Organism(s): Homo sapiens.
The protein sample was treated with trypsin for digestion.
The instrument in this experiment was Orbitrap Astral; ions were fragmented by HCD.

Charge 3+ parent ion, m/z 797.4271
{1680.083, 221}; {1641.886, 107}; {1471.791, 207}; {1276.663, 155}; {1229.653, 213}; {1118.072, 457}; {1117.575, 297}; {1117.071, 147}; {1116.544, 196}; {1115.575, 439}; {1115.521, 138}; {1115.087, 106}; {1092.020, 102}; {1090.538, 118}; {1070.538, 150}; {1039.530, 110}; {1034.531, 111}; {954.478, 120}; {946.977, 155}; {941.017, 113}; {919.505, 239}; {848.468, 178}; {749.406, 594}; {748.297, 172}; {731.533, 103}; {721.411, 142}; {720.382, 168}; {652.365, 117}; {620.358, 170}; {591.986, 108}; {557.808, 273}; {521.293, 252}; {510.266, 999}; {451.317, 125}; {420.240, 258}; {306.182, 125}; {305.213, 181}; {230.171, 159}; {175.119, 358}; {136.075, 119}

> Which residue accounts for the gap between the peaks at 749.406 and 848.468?
Spacing 99.062 -> valine (V), residue mass 99.068.

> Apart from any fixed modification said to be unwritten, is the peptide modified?
Yes, modified as follows: a TMTpro tag on the N-terminus and a TMTpro tag on K10.

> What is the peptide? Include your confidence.
(tmtpro)-DTVEVALEDK(tmtpro)GDSTFR
Estimated confidence: high, 99%

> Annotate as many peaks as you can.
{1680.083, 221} [?]; {1641.886, 107} [y12]; {1471.791, 207} [y10]; {1276.663, 155} [b9]; {1229.653, 213} [y8]; {1118.072, 457} [?]; {1117.575, 297} [?]; {1117.071, 147} [?]; {1116.544, 196} [?]; {1115.575, 439} [?]; {1115.521, 138} [?]; {1115.087, 106} [?]; {1092.020, 102} [?]; {1090.538, 118} [?]; {1070.538, 150} [?]; {1039.530, 110} [?]; {1034.531, 111} [?]; {954.478, 120} [?]; {946.977, 155} [?]; {941.017, 113} [b12++]; {919.505, 239} [b6]; {848.468, 178} [b5]; {749.406, 594} [b4]; {748.297, 172} [?]; {731.533, 103} [?]; {721.411, 142} [a4]; {720.382, 168} [internal-DK(tmtpro)GD]; {652.365, 117} [?]; {620.358, 170} [b3]; {591.986, 108} [?]; {557.808, 273} [y7++]; {521.293, 252} [b2]; {510.266, 999} [y4]; {451.317, 125} [?]; {420.240, 258} [b1]; {306.182, 125} [?]; {305.213, 181} [intact tag]; {230.171, 159} [?]; {175.119, 358} [y1]; {136.075, 119} [?]